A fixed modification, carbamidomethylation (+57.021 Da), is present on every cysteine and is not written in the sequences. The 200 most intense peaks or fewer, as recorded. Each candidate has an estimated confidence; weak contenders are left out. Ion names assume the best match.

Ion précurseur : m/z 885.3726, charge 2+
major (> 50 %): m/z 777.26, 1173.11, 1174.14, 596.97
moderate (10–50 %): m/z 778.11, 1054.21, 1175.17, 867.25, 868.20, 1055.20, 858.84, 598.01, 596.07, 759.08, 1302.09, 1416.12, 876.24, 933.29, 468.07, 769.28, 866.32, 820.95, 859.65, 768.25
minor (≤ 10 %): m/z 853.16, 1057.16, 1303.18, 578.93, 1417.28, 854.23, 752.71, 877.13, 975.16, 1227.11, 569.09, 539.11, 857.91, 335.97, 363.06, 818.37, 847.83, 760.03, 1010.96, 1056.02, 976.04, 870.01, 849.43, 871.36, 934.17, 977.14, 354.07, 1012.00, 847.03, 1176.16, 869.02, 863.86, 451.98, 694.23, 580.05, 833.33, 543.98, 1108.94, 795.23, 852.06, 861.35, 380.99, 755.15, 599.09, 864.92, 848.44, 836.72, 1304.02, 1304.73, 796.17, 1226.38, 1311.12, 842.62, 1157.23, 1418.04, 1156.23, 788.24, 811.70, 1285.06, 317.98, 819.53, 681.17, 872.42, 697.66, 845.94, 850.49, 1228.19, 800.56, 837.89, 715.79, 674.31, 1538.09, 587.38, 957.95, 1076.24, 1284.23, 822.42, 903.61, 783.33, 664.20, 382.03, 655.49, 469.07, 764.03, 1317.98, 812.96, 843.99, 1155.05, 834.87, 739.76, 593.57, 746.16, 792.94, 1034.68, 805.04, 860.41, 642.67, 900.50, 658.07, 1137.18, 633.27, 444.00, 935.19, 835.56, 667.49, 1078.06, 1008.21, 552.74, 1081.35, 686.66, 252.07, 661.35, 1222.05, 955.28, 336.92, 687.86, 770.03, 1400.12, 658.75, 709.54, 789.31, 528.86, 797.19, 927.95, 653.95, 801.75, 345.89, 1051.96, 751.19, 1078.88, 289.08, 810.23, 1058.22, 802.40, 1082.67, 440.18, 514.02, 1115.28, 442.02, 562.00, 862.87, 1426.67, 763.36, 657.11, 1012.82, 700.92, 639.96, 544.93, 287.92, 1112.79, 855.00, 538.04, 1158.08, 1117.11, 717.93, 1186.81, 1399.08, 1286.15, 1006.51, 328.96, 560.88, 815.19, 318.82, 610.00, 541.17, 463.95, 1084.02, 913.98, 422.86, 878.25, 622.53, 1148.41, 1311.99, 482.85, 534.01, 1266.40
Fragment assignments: 335.97 [b3-H2O]; 451.98 [y4]; 468.07 [b4]; 469.07 [b4 M+1]; 539.11 [y5]; 578.93 [b5-H2O or y6-NH3]; 596.07 [y6]; 596.97 [b5]; 598.01 [b5 M+1]; 759.08 [y7]; 760.03 [y7 M+1]; 768.25 [y14-H2O(2+)]; 777.26 [y14(2+)]; 876.24 [p-H2O(2+)]; 975.16 [y9]; 976.04 [y9 M+1]; 1076.24 [y10]; 1157.23 [b10-NH3]; 1158.08 [b10-NH3 M+1]; 1173.11 [y11]; 1284.23 [y12-H2O]; 1302.09 [y12]; 1303.18 [y12 M+1]; 1416.12 [y13]; 1417.28 [y13 M+1]
Ranking:
  SEHNEPTSEYGSGYGR | 99%
Molecular formula: C73H104N22O30; Theoretical neutral mass: 1768.7289 Da; Bonds covered: 10 of 15; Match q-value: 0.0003; Measured neutral mass: 1768.731 Da

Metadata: The digestion used trypsin. Fragmentation: CID. Expect fragment mass errors of up to 0.5 m/z.